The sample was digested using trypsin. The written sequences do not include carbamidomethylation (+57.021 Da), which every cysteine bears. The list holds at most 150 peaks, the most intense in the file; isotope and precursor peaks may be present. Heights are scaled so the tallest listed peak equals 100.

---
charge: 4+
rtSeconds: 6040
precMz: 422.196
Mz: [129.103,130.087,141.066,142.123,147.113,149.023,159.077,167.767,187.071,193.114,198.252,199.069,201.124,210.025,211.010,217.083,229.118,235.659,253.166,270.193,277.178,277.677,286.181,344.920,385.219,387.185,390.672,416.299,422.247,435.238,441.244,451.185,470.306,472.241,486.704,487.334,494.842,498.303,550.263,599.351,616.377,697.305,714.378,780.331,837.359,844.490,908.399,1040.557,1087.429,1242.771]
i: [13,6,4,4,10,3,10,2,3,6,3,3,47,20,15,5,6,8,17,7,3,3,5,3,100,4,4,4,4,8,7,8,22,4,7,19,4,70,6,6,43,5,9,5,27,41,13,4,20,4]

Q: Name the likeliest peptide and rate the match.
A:
1. LRDLTDAGM(+15.99)M(+15.99)DCKK (0.99)

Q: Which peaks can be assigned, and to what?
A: b3 at 385.219, b4 at 498.303, int(DL-CO) at 201.124, y7-CH4SO at 837.359, a4 at 470.306, y9 at 1087.429, b2-NH3 at 253.166, y8-CH4SO at 908.399, y1-H2O at 129.103, y1 at 147.113, int(DA-CO) at 159.077, b6 at 714.378, y3 at 435.238, y7++ at 451.185, y8++ at 486.704, b2 at 270.193, b3++ at 193.114, b5 at 599.351, y1-NH3 at 130.087, int(DL) at 229.118, y4 at 550.263, int(TD) at 217.083, y5 at 697.305, int(DA) at 187.071, int(TD-H2O) at 199.069